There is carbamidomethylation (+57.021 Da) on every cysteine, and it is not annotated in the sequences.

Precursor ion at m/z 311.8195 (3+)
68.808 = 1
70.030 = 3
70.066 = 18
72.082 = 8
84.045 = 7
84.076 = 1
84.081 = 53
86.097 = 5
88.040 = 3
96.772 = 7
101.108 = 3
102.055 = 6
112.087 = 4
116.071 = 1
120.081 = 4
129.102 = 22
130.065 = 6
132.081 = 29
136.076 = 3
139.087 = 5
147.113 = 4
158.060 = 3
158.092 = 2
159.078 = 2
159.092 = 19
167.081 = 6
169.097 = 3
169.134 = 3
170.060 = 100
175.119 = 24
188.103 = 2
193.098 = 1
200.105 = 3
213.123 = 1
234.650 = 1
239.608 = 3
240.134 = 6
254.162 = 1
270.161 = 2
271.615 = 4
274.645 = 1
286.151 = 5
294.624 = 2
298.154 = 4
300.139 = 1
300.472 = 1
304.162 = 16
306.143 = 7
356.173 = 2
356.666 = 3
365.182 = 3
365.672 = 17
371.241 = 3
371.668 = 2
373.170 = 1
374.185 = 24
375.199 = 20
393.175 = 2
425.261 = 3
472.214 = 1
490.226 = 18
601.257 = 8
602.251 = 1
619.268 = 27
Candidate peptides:
- WKEDAER - 99%
Monoisotopic mass: 932.4352 Da; Intensity explained: 50%; Bond coverage: 6 of 6; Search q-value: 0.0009; Order not shown by the fragments: none
Marked peaks: imm. E-H2O (84.045), imm. K-NH3 (84.081), imm. D (88.040), imm. K (101.108), imm. E (102.055), imm. R-NH3 (112.087), b2²⁺ (158.092), imm. W (159.092), y1 (175.119), y3²⁺ (188.103), b4-NH3²⁺ (271.615), y2-H2O (286.151), b2-NH3 (298.154), y2 (304.162), prec-NH3³⁺ (306.143), y6-H2O²⁺ (365.182), y6-NH3²⁺ (365.672), internal-KED (373.170), y6²⁺ (374.185), y3 (375.199), y4-H2O (472.214), y4 (490.226), y5-H2O (601.257), y5 (619.268)

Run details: Digest: trypsin. Fragmentation by HCD; spectra measured on Q Exactive.